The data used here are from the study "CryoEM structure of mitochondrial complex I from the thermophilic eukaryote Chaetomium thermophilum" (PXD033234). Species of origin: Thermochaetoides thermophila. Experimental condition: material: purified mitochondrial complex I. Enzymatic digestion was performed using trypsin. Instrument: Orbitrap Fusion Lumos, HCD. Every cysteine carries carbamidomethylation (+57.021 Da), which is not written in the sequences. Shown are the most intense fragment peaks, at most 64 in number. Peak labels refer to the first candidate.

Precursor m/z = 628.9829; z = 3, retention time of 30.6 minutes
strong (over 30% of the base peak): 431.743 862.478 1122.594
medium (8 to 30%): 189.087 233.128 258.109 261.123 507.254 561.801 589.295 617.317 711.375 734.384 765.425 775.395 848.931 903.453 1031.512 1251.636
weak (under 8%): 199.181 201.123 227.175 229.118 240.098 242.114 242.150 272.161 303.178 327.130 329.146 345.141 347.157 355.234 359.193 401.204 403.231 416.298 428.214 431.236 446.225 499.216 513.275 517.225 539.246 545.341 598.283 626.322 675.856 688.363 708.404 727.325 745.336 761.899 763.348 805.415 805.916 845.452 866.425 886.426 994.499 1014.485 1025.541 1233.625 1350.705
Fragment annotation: 416.298 [y3 +LRK]; 545.341 [y4 +E]; 708.404 [y5 +Y]; 765.425 [y6 +G]; 862.478 [y7 +P]; 431.743 [y7^2]; 1025.541 [y8 +Y]; 513.275 [y8^2]; 1122.594 [y9 +P]; 561.801 [y9^2]; 1251.636 [y10 +E]; 626.322 [y10^2]; 1350.705 [y11 +V]; 675.856 [y11^2]; 711.375 [y12^2 +A]; 761.899 [y13^2 +T]; 805.415 [y14^2 +S]; 848.931 [y15^2 +S]; 189.087 [b2 +TS]; 763.348 [b8]; 845.452 [y7-17]; 1233.625 [y10-18]; 617.317 [y10-18^2]; 258.109 [b3-18]; 345.141 [b4-18]; 517.225 [b6-18]; 745.336 [b8-18]; 201.123 [internal-VE-28]; 229.118 [internal-VE]; 233.128 [internal-PY-28]; 261.123 [internal-PY]; 272.161 [internal-TAV]; 347.157 [internal-SSTA]; 359.193 [internal-STAV]; 401.204 [internal-TAVE]; 805.916 [y14^2 isotope]
ID: TSSSTAVEPYPGYELRK (prob. 0.99)
Modifications: none
Molecular formula: C83H129N21O29
Theoretical neutral mass: 1883.9265 Da
Precursor mass error: +0.2 ppm
Intensity explained: 73%
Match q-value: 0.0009
Protein match: NADH-ubiquinone oxidoreductase-like protein (CTHT_0046020, G0S9I6)
Location: 43-59
Protein's organism: Chaetomium thermophilum
Measured neutral mass: 1883.927 Da
Peptide ends: one end was not made by the enzyme
Stretches of unproven order: T1-S2, L15-K17